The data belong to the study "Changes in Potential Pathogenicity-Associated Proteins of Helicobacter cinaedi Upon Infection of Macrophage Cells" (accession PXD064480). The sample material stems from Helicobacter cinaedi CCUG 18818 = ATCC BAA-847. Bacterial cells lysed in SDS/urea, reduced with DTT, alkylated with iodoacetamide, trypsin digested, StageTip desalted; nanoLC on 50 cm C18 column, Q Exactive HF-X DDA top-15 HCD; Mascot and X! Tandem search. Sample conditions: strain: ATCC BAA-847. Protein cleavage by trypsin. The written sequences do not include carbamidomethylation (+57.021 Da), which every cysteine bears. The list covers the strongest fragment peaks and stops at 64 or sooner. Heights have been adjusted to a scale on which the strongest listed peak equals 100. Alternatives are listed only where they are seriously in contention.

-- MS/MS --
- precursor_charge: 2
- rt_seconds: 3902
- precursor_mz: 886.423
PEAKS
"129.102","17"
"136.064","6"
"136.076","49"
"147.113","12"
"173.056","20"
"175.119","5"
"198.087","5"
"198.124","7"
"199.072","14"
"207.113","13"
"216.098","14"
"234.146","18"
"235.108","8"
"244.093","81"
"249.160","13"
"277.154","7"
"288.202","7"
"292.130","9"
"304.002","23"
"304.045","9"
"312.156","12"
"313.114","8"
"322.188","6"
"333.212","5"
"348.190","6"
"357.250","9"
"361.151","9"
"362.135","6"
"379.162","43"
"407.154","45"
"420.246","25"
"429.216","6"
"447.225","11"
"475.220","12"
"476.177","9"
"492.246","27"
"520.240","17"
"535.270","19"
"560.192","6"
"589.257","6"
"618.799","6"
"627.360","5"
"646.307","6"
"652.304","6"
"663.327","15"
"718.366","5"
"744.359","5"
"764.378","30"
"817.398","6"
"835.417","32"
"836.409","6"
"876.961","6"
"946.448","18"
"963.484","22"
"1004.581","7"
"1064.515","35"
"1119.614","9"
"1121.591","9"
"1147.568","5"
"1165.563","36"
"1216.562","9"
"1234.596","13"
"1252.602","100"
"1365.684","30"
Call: N[Deamidated]GAYLSTTQATQDSVSK
ID confidence: 0.98
Modified residues: deamidation on N1; Elemental formula: C73H118N20O31; Calculated mass: 1770.8272 Da; Matched intensity: 77%; Bond coverage: 15 of 16; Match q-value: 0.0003; Stretches of unproven order: N1-G2
Peak annotations: 129.102 = y1-18, 136.076 = imm(Y), 147.113 = y1, 173.056 = b2, 207.113 = int(AY-28), 216.098 = a3, 234.146 = y2, 235.108 = int(AY), 244.093 = b3, 249.160 = int(YL-28), 277.154 = int(YL), 292.130 = int(GAY), 333.212 = y3, 348.190 = int(AYL), 379.162 = a4, 407.154 = b4, 420.246 = y4, 492.246 = a5, 520.240 = b5, 535.270 = y5, 589.257 = b6-18, 646.307 = y6-17, 663.327 = y6, 764.378 = y7, 817.398 = y8-18, 835.417 = y8, 946.448 = y9-17, 963.484 = y9, 1064.515 = y10, 1147.568 = y11-18, 1165.563 = y11, 1234.596 = y12-18, 1252.602 = y12, 1365.684 = y13